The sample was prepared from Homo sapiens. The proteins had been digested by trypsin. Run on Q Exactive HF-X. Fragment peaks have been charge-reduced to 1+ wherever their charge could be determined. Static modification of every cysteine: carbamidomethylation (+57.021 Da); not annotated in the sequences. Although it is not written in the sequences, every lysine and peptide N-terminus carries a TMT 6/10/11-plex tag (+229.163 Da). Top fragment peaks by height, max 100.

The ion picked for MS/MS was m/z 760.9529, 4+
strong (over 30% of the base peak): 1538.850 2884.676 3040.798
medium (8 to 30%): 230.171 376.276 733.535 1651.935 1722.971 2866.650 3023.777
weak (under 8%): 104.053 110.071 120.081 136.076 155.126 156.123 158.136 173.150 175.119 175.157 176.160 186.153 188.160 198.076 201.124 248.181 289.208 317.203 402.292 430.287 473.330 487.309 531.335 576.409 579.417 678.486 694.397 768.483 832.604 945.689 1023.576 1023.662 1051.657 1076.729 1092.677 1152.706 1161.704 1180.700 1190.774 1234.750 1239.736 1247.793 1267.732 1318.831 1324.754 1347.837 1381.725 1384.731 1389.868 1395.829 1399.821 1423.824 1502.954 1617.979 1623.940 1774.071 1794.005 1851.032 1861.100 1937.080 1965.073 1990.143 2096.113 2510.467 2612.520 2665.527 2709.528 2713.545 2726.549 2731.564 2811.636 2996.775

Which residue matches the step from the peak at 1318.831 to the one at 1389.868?
Difference 71.037, in line with alanine (A) (residue mass 71.037).

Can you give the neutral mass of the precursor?
Subtract 1.00728 from the m/z and multiply the result by 4: 3039.782 Da.

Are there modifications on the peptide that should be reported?
No.

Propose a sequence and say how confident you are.
  SLTYKESGVDIAAGNMLVKK (0.99)

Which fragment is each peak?
- immonium M, 104.053
- immonium Y, 136.076
- cleaved tag, 230.171
- a1, 289.208
- b1, 317.203
- y1, 376.276
- a2, 402.292
- b2, 430.287
- internal-KE, 487.309
- b3, 531.335
- b4, 694.397
- y2, 733.535
- y3, 832.604
- y4, 945.689
- a5, 1023.662
- b5, 1051.657
- y5, 1076.729
- a6, 1152.706
- b6, 1180.700
- y6, 1190.774
- a7, 1239.736
- y7, 1247.793
- b7, 1267.732
- y8, 1318.831
- b8, 1324.754
- y9, 1389.868
- a9, 1395.829
- b9, 1423.824
- y10, 1502.954
- b10, 1538.850
- y11, 1617.979
- a11, 1623.940
- b11, 1651.935
- b12, 1722.971
- y13, 1774.071
- b13, 1794.005
- b14, 1851.032
- y14, 1861.100
- a15, 1937.080
- b15, 1965.073
- y15, 1990.143
- b16, 2096.113
- y17, 2510.467
- b19, 2665.527
- p, 3040.798

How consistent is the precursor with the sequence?
Expected m/z 760.9526; deviation +0.4 ppm.

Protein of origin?
Trifunctional purine biosynthetic protein adenosine-3 (GART, P22102), residues 434 to 453.

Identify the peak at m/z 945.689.
The peak at m/z 945.689 belongs to y4, i.e. the last 4 residues (LVKK), charge 1+.